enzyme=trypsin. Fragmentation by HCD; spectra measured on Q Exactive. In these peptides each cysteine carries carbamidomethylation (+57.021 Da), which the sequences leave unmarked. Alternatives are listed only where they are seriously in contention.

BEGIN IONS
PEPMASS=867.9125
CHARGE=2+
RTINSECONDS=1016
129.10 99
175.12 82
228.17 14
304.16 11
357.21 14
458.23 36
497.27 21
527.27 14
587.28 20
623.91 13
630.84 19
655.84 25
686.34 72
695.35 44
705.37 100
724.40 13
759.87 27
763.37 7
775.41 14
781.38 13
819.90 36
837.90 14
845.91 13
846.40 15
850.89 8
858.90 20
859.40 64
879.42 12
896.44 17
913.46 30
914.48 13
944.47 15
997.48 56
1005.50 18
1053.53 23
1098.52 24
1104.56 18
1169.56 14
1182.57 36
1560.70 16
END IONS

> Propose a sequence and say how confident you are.
1. SEEERVTETQKNER (99%)

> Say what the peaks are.
175.12 y1
304.16 y2
775.41 y6
1005.50 y8
1104.56 y9
630.84 y10(2+)
695.35 y11(2+)
759.87 y12(2+)
1560.70 b13
686.34 y11-H2O(2+)
858.90 prec-H2O(2+)
859.40 prec-NH3(2+)

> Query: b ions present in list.
b13.

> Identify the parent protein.
Radixin (RDX, P35241), residues 510 to 523.